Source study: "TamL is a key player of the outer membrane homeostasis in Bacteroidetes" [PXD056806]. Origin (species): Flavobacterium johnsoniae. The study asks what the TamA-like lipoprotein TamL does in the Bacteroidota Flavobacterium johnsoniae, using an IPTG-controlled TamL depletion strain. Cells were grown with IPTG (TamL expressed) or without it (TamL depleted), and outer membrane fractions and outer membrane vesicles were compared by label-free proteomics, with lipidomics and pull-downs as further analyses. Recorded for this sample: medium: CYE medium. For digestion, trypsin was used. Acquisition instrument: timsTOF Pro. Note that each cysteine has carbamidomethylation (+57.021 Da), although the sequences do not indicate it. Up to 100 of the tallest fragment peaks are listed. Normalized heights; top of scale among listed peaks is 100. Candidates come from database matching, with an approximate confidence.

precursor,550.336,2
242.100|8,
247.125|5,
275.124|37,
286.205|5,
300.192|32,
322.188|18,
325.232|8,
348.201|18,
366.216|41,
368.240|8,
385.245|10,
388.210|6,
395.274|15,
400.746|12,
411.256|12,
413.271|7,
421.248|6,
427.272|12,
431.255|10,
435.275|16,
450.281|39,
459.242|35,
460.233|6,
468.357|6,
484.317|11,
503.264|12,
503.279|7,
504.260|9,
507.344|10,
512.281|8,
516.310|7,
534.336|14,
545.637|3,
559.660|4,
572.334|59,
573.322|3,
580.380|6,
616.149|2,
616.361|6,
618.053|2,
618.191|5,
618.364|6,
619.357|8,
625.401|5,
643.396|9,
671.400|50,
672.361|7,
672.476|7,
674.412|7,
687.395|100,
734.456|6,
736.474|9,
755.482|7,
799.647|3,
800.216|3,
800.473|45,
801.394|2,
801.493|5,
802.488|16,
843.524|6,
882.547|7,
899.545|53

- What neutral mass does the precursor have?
  Multiplying (m/z − 1.00728) by 2 gives a neutral mass of 1098.657 Da.

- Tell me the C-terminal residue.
  Residue: leucine or isoleucine (L/I).

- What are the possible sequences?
  TVVLAIHHPL
Confidence: almost certain

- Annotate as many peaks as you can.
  {"y_3": 366.216, "y_4": 503.279, "y_5": 616.361, "y_6": 687.395, "y_7": 800.473, "y_7++": 400.746, "y_8": 899.545, "y_8++": 450.281, "b_3": 300.192, "b_4": 413.271, "b_5": 484.317, "b_7": 734.456, "int(AIH)": 322.188, "int(IHH)": 388.210, "int(LAIH)": 435.275}

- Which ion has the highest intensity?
  m/z 687.395 = y_6; the last 6 residues (AIHHPL), charge 1+.

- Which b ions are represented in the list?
  b3, b4, b5 and b7.